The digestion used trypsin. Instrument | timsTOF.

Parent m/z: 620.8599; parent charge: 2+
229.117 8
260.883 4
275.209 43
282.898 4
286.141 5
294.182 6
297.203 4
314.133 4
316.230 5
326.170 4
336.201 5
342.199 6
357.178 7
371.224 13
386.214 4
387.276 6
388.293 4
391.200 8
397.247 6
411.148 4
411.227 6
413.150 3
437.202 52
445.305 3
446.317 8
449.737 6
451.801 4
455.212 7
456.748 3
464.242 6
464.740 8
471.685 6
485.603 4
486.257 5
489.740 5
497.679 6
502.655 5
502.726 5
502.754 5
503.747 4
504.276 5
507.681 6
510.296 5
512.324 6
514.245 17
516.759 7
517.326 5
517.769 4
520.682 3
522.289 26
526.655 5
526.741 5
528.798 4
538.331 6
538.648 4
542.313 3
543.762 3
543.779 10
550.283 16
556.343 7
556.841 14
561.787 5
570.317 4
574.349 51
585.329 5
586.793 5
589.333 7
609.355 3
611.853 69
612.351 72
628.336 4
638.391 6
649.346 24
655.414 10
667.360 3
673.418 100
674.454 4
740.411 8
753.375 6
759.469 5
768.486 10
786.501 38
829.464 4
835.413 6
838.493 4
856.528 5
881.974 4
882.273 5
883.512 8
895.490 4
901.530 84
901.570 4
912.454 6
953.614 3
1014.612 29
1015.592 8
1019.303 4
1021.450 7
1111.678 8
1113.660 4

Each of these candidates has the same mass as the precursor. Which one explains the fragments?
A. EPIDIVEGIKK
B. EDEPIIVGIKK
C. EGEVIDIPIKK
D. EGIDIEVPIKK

Candidate A: EPIDIVEGIKK. Tally of matched b and y ions: 12 for A, 5 for B, 4 for C and 4 for D.

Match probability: 0.99
Annotation: 275.209: y2+, 388.293: y3+, 445.305: y4+, 574.349: y5+, 673.418: y6+, 786.501: y7+, 901.530: y8+, 1014.612: y9+, 1111.678: y10+, 556.343: y10++, 455.212: b4+, 667.360: b6+, 655.414: y6-H2O+, 768.486: y7-H2O+, 883.512: y8-H2O+, 437.202: b4-H2O+, 550.283: b5-H2O+, 649.346: b6-H2O+, 835.413: b8-H2O+, 611.853: prec-H2O++, 612.351: prec-NH3++, 229.117: internal-ID, 326.170: internal-PID, 342.199: internal-IDI